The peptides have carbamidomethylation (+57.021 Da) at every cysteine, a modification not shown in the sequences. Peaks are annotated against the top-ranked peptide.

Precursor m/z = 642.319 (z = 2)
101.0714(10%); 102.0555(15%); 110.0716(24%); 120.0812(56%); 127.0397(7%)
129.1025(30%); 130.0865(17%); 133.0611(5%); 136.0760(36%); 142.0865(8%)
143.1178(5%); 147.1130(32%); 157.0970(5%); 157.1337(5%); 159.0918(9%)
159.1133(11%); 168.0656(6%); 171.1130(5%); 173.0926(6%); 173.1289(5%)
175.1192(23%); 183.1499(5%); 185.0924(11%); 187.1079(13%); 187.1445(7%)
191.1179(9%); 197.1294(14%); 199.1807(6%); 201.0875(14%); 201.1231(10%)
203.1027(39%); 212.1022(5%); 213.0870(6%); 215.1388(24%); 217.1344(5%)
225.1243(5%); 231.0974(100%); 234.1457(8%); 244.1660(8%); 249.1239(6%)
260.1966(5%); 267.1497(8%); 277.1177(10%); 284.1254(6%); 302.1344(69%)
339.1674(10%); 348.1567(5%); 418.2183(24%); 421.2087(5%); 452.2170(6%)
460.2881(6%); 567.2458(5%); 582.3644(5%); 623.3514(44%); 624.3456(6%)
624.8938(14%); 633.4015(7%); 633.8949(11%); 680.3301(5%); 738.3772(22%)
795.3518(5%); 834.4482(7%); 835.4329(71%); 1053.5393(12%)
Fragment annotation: {"E immonium": 102.0555, "F immonium": 120.0812, "Y immonium": 136.0760, "int. EA-CO": 173.0926, "y1": 175.1192, "int. LT-CO": 187.1445, "int. LT-H2O": 197.1294, "int. EA": 201.0875, "a2": 203.1027, "b2-H2O": 213.0870, "int. LT": 215.1388, "b2": 231.0974, "b3-H2O": 284.1254, "b3": 302.1344, "int. EAF": 348.1567, "y7(2+)": 418.2183, "y4": 460.2881, "y5": 623.3514, "y6": 738.3772, "y7": 835.4329, "y9": 1053.5393}
Best candidate: TEAFPN[+0.9840]YALTR
How sure: confident, 99%
Runners-up: nothing close
Modifications: deamidation on N6; Share of listed intensity explained: 61%; Bonds covered: 7 of 10; Taxon: Caenorhabditis elegans

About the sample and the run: The study's record names Caenorhabditis elegans and Homo sapiens. The digestion used trypsin. Fragmentation: HCD; instrument: Q Exactive HF.